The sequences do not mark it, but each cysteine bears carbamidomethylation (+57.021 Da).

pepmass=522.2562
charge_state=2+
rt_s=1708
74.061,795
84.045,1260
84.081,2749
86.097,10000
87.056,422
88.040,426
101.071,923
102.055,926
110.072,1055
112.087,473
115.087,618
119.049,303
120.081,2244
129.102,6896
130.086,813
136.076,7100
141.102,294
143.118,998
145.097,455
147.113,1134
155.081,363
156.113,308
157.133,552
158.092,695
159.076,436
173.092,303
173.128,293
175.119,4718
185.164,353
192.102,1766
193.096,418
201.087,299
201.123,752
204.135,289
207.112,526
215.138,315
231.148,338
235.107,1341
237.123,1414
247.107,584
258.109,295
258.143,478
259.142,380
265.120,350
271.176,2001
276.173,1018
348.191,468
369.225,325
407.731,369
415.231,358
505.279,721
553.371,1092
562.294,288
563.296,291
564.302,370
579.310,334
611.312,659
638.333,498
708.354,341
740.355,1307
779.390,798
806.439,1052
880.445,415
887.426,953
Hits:
1) YTAEGFVEK: high, 99%
Theoretical neutral mass: 1042.4971 Da
Share of listed intensity explained: 41%
Backbone bonds with an ion: 5 of 8
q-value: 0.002
Order not shown by the fragments: G5-E8
Ion assignments:
m/z 74.06: T immonium
m/z 84.05: E-H2O immonium
m/z 84.08: K-NH3 immonium
m/z 102.06: E immonium
m/z 120.08: F immonium
m/z 129.10: y1-H2O
m/z 130.09: y1-NH3
m/z 136.08: Y immonium
m/z 147.11: y1
m/z 237.12: a2
m/z 247.11: b2-H2O
m/z 258.11: int AEG
m/z 258.14: y2-H2O
m/z 265.12: b2
m/z 562.29: y5-NH3
m/z 579.31: y5
m/z 708.35: y6
m/z 779.39: y7
m/z 880.45: y8

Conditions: The sample was prepared from Phaeodactylum tricornutum. Experimental condition: material: cells. Enzyme: trypsin. Mass spectrometer: Q Exactive Plus.